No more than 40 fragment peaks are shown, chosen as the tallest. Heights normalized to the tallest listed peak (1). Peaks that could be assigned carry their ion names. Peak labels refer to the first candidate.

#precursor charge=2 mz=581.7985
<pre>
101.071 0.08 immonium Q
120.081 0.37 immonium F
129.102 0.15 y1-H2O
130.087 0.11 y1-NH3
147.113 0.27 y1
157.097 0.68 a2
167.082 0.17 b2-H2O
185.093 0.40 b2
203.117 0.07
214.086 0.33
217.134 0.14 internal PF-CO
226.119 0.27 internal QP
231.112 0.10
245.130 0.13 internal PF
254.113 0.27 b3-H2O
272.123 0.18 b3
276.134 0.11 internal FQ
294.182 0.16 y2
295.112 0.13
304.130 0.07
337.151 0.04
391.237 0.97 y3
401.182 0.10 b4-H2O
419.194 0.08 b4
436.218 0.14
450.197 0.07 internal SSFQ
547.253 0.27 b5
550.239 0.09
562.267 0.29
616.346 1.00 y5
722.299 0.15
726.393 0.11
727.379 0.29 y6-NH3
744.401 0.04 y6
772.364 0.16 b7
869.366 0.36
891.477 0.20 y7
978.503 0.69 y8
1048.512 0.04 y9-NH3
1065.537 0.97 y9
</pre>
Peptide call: PSSFQPQPFK
Reliability: confident
Calculated monoisotopic mass: 1161.5819 Da
Mass error: +0.5 ppm
Matched intensity: 82%
Bond coverage: 8 of 9
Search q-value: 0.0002
Order not fixed by the main ion series: P6-Q7

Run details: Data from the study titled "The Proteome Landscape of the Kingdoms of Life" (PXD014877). Recorded for this sample: organism: Gallus gallus; fraction: high-pH fraction 7. Proteolysis was carried out with trypsin. Instrument used: Q Exactive. Fragmentation used: HCD.